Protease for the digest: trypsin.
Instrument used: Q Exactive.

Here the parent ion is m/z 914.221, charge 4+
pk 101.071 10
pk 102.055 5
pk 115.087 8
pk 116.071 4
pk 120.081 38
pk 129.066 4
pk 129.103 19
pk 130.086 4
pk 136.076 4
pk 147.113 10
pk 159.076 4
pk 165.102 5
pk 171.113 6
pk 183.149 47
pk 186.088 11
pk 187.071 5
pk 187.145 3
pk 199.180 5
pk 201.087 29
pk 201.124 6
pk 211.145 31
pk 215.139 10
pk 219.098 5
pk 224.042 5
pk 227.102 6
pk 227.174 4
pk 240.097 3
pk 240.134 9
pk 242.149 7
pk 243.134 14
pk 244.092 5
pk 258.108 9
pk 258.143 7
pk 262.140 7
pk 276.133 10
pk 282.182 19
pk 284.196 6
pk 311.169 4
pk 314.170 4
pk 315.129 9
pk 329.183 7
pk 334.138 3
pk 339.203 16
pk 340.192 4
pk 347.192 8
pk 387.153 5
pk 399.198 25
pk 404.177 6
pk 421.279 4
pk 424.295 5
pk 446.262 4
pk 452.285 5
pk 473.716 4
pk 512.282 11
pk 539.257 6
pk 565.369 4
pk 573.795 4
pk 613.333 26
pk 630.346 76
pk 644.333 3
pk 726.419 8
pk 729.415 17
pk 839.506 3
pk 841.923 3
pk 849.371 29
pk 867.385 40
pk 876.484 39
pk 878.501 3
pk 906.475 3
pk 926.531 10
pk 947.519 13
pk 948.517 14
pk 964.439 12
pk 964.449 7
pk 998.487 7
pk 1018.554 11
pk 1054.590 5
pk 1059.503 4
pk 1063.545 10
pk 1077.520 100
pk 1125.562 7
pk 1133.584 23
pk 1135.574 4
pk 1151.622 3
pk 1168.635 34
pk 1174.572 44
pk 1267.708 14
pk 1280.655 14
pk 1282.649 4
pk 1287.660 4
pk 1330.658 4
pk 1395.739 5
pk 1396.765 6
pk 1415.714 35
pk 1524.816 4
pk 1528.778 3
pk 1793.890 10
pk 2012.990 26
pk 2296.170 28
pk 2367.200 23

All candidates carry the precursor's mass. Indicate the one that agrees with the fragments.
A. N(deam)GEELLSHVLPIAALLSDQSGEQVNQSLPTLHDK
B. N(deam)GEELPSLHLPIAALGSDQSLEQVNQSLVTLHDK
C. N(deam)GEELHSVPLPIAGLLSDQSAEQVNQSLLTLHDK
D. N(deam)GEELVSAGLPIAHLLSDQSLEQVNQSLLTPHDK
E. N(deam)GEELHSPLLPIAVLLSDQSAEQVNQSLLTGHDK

C - N(deam)GEELHSVPLPIAGLLSDQSAEQVNQSLLTLHDK.

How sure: strong
Assignments: imm. Q (101.071), imm. E (102.055), internal AG (129.066), y1-18 (129.103), y1-17 (130.086), y1 (147.113), internal SA (159.076), internal GL (171.113), internal PL-28 (183.149), internal GE (187.071), internal LT-28 (187.145), internal LL-28 (199.180), internal AE (201.087), internal LS (201.124), internal PL (211.145), internal LT (215.139), internal LL (227.174), internal EQ-18 (240.097), internal IAG (242.149), internal EL (243.134), internal DQ (244.092), internal EQ (258.108), y2 (262.140), internal PIA (282.182), internal GLL (284.196), internal QSL-18 (311.169), internal QSL (329.183), internal PIAG (339.203), y3 (399.198), internal PLPI (421.279), internal PIAGL (452.285), b9-18^2 (473.716), y4 (512.282), b10^2 (539.257), internal PIAGLL (565.369), y5 (613.333), b12^2 (644.333), y6 (726.419), y7 (839.506), b8-18 (849.371), b8 (867.385), y8 (926.531), b9 (964.439), y18-17^2 (998.487), y9 (1054.590), b10-18 (1059.503), y19^2 (1063.545), b10 (1077.520), y10 (1168.635), b11 (1174.572), y11 (1267.708), y24-17^2 (1280.655), b12 (1287.660), b14 (1415.714), y13 (1524.816), y16-17 (1793.890), y18 (2012.990), y21 (2296.170), y22 (2367.200)